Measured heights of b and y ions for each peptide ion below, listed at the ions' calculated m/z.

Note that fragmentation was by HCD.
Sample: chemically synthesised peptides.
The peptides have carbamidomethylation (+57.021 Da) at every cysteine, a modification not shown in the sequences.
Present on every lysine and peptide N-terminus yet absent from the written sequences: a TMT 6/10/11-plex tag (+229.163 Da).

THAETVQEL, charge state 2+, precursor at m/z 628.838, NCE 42
132.102:0.259(y1) 331.218:0.259(b1) 334.682:1.000(b4^2+) 385.206:0.759(b5^2+) 434.740:0.052(b6^2+) 468.277:0.845(b2)
539.314:0.396(b3) 668.357:0.586(b4) 769.404:0.448(b5) 868.473:0.103(b6) 996.531:0.017(b7)

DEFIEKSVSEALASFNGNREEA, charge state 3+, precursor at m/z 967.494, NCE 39
345.197:0.870(b1) 474.240:0.940(b2) 610.850:0.600(b6^2+) 621.308:0.820(b3) 654.366:0.650(b7^2+) 675.306:0.200(y6)
703.900:0.430(b8^2+) 734.392:0.390(b4) 747.416:0.340(b9^2+) 789.349:0.150(y7) 811.938:1.000(b10^2+) 847.456:0.770(b11^2+)
863.435:0.470(b5) 903.998:0.380(b12^2+) 936.417:0.160(y8) 939.517:0.360(b13^2+) 1019.524:0.170(y17^2+) 1023.449:0.420(y9)
1094.486:0.510(y10) 1207.570:0.370(y11) 1278.607:0.410(y12) 1407.650:0.130(y13) 1494.682:0.310(y14) 1680.782:0.160(y16)

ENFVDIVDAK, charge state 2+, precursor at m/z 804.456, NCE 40
359.213:0.340(b1) 376.276:0.270(y1) 445.263:0.100(y6^2+) 447.313:0.940(y2) 473.256:0.390(b2) 562.340:0.250(y3)
620.324:0.410(b3) 661.408:0.180(y4) 719.393:0.190(b4) 774.492:0.230(y5) 834.419:1.000(b5) 889.519:0.180(y6)
947.504:0.220(b6) 988.588:0.080(y7) 1046.572:0.110(b7) 1135.656:0.040(y8) 1161.599:0.240(b8) 1232.636:0.040(b9)
1249.699:0.050(y9)